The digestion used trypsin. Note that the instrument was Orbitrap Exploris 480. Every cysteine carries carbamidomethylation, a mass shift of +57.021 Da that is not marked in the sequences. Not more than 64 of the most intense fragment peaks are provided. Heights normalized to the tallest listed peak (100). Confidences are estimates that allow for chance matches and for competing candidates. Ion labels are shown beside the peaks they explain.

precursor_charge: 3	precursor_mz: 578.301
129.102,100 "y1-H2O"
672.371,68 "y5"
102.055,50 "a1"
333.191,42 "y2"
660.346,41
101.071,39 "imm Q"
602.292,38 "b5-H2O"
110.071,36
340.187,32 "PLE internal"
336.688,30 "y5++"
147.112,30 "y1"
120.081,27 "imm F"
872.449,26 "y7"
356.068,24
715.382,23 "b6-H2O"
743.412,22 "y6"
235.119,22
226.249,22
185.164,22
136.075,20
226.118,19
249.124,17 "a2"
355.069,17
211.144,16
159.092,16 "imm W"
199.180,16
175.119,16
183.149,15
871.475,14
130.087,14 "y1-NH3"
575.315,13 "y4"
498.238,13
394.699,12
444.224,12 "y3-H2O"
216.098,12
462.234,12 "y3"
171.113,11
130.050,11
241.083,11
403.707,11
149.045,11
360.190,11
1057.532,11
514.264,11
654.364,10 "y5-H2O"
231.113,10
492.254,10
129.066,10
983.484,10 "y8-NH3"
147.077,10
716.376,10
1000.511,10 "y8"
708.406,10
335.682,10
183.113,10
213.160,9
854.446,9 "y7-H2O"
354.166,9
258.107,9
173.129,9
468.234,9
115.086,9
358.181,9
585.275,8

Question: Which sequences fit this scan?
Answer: EFKSQLQEAPLEWK
Probability correct: 0.99
Not ruled out: nothing close